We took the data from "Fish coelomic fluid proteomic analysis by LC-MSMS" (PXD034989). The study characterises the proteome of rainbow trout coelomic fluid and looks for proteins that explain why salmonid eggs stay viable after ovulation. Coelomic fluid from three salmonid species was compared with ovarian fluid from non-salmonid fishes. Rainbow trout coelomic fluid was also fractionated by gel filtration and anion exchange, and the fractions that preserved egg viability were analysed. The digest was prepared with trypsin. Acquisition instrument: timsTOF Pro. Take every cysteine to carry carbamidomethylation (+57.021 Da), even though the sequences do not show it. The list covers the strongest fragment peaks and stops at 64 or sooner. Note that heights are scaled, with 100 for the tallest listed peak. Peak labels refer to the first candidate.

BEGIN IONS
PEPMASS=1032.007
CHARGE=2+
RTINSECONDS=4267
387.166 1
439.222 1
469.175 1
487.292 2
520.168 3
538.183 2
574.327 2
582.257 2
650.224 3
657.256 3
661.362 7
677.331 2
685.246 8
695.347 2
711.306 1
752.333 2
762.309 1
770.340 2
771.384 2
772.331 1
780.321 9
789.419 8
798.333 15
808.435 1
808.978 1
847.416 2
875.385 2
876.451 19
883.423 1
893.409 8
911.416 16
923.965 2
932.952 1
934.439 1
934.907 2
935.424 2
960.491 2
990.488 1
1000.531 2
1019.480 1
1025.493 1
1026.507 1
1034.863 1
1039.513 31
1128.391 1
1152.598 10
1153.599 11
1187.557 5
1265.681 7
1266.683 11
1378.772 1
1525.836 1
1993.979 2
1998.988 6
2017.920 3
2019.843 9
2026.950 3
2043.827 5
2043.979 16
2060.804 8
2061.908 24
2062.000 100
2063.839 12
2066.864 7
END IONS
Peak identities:
469.175 → internal SSM[Oxidation]F
487.292 → y4
520.168 → b5-H2O
538.183 → b5
574.327 → y5
657.256 → a6
661.362 → y6
685.246 → b6
770.340 → a7
780.321 → b7-H2O
789.419 → y7
798.333 → b7
847.416 → b8-CH4SO
876.451 → y8
883.423 → a8
893.409 → b8-H2O
911.416 → b8
923.965 → y16++
1039.513 → y9
1152.598 → y10
1153.599 → y10 iso1
1187.557 → b10
1265.681 → y11
1378.772 → y12
1525.836 → y13
Possible sequences:
1) SESSM[Oxidation]FIIIYSQSSNVVR	99%
Modified residues: oxidation on M5
Elemental formula: C89H143N23O31S
Monoisotopic mass: 2062.0041 Da
Intensity explained: 42%
Observed mass: 2061.999 Da
Order not shown by the fragments: S1-E2, S3-M5, N15-R18